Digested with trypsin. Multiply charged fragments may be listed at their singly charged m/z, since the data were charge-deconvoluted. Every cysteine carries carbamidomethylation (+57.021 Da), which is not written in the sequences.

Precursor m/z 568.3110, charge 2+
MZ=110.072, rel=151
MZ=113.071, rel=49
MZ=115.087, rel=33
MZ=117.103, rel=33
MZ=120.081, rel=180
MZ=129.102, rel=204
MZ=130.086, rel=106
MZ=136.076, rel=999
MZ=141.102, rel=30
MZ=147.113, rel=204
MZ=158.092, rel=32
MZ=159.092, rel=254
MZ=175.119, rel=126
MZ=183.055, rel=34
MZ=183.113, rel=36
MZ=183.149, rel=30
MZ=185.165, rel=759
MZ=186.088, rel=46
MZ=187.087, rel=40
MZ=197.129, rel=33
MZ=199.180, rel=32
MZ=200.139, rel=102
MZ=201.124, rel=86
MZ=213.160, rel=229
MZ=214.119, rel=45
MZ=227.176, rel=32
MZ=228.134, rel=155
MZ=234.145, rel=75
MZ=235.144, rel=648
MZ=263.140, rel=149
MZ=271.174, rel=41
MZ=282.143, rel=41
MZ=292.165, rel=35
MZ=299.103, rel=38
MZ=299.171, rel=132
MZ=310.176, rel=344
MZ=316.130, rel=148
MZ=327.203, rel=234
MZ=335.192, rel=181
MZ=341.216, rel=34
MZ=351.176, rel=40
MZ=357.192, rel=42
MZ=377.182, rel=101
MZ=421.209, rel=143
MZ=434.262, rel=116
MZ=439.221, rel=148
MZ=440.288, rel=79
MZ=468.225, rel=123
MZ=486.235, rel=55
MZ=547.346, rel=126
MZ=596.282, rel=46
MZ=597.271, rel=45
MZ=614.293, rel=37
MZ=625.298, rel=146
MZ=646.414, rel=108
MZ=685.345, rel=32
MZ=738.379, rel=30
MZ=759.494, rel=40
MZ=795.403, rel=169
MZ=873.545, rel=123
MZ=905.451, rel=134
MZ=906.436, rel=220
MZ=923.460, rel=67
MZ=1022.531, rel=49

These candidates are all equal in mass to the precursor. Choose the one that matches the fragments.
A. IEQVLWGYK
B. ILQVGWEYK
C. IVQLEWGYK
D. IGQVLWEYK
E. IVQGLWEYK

Answer: E

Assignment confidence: 99%
Marked peaks: 129.10 -> y1-H2O, 130.09 -> y1-NH3, 136.08 -> imm Y, 147.11 -> y1, 158.09 -> internal-QG-CO, 159.09 -> imm W, 185.17 -> a2, 186.09 -> internal-QG, 200.14 -> internal-VQ-CO, 213.16 -> b2, 228.13 -> internal-VQ, 292.17 -> y2-H2O, 299.17 -> internal-QGL, 310.18 -> y2, 316.13 -> internal-WE, 341.22 -> b3, 357.19 -> internal-GLW, 421.21 -> y3-H2O, 439.22 -> y3, 486.24 -> internal-GLWE, 625.30 -> y4, 738.38 -> y5, 795.40 -> y6, 905.45 -> y7-H2O, 906.44 -> y7-NH3, 923.46 -> y7, 1022.53 -> y8